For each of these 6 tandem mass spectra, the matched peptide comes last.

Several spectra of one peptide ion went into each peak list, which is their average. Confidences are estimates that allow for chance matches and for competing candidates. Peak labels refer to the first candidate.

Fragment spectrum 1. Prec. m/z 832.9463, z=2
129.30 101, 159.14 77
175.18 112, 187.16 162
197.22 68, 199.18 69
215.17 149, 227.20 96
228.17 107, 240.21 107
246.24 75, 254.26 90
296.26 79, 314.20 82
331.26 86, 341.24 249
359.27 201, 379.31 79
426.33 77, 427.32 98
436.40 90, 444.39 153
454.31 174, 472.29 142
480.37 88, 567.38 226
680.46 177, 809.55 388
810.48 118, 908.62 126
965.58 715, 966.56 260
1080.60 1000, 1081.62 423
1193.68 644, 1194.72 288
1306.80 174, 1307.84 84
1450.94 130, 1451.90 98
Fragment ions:
175.18  y1
379.31  y3
480.37  y4
680.46  y6
809.55  y7
908.62  y8
965.58  y9
1080.60  y10
1193.68  y11
1306.80  y12
1450.94  y14
215.17  b2
359.27  b4
472.29  b5
197.22  b2-H2O
254.26  b3-H2O
341.24  b4-H2O
454.31  b5-H2O
187.16  a2
331.26  a4
444.39  a5
567.38  y5 or b6-H2O
810.48  y7 isotope
966.56  y9 isotope
1081.62  y10 isotope
1194.72  y11 isotope
1307.84  y12 isotope
1451.90  y14 isotope
Best match: LTGSLIDGVELSTFGR
Confidence in the match: 0.99
Calculated monoisotopic mass: 1663.8781 Da
Bonds covered: 11 of 15

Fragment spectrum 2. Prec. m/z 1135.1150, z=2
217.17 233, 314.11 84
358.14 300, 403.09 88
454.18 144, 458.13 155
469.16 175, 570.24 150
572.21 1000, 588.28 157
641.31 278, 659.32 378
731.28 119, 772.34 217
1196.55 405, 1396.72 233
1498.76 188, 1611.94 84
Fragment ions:
572.21  y4
1196.55  y10
358.14  b3
588.28  b5
659.32  b6
772.34  b7
458.13  y3-NH3
469.16  b4-H2O
570.24  b5-H2O
641.31  b6-H2O
217.17  a2
1396.72  y12 or b13
Best match: PFLETAITSILPLVSDPNWR
Confidence in the match: 0.90
Calculated monoisotopic mass: 2268.2154 Da
Bonds covered: 6 of 19

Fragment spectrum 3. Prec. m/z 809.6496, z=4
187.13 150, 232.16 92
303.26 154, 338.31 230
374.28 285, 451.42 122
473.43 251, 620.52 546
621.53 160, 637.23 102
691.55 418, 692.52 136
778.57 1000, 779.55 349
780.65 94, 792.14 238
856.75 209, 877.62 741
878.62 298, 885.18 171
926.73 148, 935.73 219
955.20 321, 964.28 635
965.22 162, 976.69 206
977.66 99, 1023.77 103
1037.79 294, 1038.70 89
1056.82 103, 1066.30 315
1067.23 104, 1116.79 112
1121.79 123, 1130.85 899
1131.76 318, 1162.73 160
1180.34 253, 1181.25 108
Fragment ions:
232.16  y2
303.26  y3
374.28  y4
473.43  y5
620.52  y6
691.55  y7
778.57  y8
877.62  y9
976.69  y10
1162.73  y12
338.31  b3
451.42  b4
1056.82  b10
792.14  b16++
856.75  b17++
885.18  b18++
935.73  b19++
964.28  b20++
1037.79  b21++
1066.30  b22++
1130.85  b23++
1180.34  b24++
926.73  b19-H2O++
1121.79  b23-H2O++
955.20  b29+++ or b20-H2O++
621.53  y6 isotope
692.52  y7 isotope
779.55  y8 isotope
878.62  y9 isotope
977.66  y10 isotope
Best match: LSHLGTGSFRPADGGEEGTGFGEVVSAFVAAGR
Confidence in the match: 0.99
Calculated monoisotopic mass: 3234.5694 Da
Bonds covered: 19 of 32

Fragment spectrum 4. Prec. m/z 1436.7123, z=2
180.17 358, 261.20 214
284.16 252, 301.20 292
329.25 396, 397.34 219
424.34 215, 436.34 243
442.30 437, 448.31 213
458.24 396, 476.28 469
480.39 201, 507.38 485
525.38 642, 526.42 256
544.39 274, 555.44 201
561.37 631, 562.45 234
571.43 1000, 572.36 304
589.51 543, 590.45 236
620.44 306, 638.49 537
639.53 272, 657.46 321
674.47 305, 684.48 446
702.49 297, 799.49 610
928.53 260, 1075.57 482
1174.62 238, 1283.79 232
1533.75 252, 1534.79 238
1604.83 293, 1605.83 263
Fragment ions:
436.34  y4
799.49  y7
928.53  y8
1075.57  y9
1174.62  y10
1533.75  y13
1604.83  y14
261.20  b2
476.28  b5
589.51  b6
702.49  b7
458.24  b5-H2O
571.43  b6-H2O
684.48  b7-H2O
448.31  a5
561.37  a6
674.47  a7
572.36  b6-H2O isotope
590.45  b6 isotope
1534.79  y13 isotope
1605.83  y14 isotope
Best match: LM[+15.9949]TGGIIPLAATLATEEVFESFESDSK
Confidence in the match: 0.90
Calculated monoisotopic mass: 2871.4100 Da
Bonds covered: 11 of 26

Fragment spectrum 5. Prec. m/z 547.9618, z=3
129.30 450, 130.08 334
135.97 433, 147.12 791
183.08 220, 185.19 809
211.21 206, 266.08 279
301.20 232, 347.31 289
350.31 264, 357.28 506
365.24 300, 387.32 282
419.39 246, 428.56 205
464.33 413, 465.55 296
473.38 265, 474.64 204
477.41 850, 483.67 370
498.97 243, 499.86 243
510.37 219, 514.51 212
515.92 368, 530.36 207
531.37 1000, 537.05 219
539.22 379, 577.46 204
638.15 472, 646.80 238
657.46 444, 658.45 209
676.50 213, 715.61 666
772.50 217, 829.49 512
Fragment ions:
147.12  y1
357.28  y3
657.46  y6
772.50  y7
829.49  y8
483.67  y9++
646.80  y12++
715.61  y13++
477.41  y13+++
510.37  y14+++
350.31  b3
577.46  b5
676.50  b6
185.19  a2
Best match: LVHQVVHGN[+0.9840]GDKPLQ
Confidence in the match: 0.99
Calculated monoisotopic mass: 1640.8635 Da
Bonds covered: 10 of 14

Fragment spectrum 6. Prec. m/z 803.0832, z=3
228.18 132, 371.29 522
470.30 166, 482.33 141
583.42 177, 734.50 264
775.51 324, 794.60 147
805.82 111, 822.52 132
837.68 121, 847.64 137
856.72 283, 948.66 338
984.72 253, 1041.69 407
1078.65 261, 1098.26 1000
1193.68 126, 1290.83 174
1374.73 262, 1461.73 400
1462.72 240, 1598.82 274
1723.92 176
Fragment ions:
775.51  y7
1374.73  y13
1461.73  y14
1598.82  y15
856.72  y16++
948.66  y18++
1041.69  y20++
1098.26  y21++
583.42  b6
1290.83  b13
847.64  y16-H2O++
1462.72  y14 isotope
Best match: LVLDAAILHSGAELDNSTDVPEK
Confidence in the match: 0.90
Calculated monoisotopic mass: 2406.2278 Da
Bonds covered: 10 of 22

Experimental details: The sample material stems from Zea mays. Fragmentation method: HCD. Expect fragment mass errors of up to 0.5 m/z.